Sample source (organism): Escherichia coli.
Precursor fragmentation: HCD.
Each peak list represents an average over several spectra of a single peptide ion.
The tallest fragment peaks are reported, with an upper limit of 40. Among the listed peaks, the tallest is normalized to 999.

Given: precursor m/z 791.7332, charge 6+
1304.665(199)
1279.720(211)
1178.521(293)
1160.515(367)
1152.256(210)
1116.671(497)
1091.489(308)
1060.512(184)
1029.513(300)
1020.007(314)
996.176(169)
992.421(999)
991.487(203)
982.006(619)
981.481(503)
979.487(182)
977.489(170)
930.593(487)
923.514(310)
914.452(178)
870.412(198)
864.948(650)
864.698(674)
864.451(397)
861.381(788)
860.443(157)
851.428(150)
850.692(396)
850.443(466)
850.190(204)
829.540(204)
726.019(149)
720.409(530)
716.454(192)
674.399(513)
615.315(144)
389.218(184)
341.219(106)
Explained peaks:
| m/z | ion |
|---|---|
| 716.454 | y6 |
| 829.540 | y7 +L |
| 930.593 | y8 +T |
| 1116.671 | y9 +W |
| 1279.720 | y10 +Y |
| 1152.256 | y31 3+ |
| 389.218 | b3 +KPY |
| 615.315 | b5 +PE |
| 861.381 | b7 +MD |
| 992.421 | b8 +M |
| 1091.489 | b9 +V |
| 1178.521 | b10 +S |
| 1160.515 | b10-H2O |
ID: KPYPEMDMVSIGPTITGPHSPDEQVHIESVGHYWTLLTELLK, probability 90%
Calculated monoisotopic mass: 4744.3557 Da
Matched intensity: 38%
Backbone bonds with an ion: 12 of 41
Source protein: Cytosol non-specific dipeptidase (pepD, P15288)
Residues whose order the peaks leave open: K1-Y3, P4-E5, M6-D7, G12-H32, L37-K42